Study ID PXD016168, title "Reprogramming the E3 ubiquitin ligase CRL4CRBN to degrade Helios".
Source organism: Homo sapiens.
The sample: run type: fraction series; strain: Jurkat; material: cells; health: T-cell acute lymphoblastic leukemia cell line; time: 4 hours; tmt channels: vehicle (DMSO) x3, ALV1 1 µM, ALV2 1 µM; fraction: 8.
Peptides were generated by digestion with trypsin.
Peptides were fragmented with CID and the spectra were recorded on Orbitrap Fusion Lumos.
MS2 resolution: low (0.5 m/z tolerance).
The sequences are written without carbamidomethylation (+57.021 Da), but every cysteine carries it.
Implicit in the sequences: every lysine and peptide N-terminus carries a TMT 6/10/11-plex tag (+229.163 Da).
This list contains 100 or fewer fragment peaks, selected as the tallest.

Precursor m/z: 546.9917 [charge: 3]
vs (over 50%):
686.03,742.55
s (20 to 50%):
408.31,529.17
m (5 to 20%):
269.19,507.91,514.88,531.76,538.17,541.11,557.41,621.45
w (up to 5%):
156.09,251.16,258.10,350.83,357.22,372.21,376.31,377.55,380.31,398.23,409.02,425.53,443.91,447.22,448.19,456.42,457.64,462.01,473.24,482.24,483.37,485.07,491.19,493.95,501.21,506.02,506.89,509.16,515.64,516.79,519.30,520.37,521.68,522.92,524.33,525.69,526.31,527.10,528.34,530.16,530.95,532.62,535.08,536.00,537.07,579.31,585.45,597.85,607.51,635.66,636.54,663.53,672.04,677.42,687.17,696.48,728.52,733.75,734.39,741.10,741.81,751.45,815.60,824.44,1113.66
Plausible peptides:
  KLDAQVQELH (99%)
Modified residues: only the fixed ones
Matched intensity: 61%
Protein: Myosin-10 (MYH10, P35580)
Protein positions: 1256-1265
Species: Homo sapiens
Neutral mass: 1637.953 Da
Cleavage: one end was not made by the enzyme
Fragment ions: 156.09 y1, 251.16 y2-H2O, 269.19 y2, 408.31 b3^2, 443.91 b4^2, 507.91 b5^2, 509.16 y4-NH3, 526.31 y4, 541.11 parent-H2O^3, 557.41 b6^2, 621.45 b7^2, 686.03 b8^2, 742.55 b9^2, 815.60 b3, 824.44 y7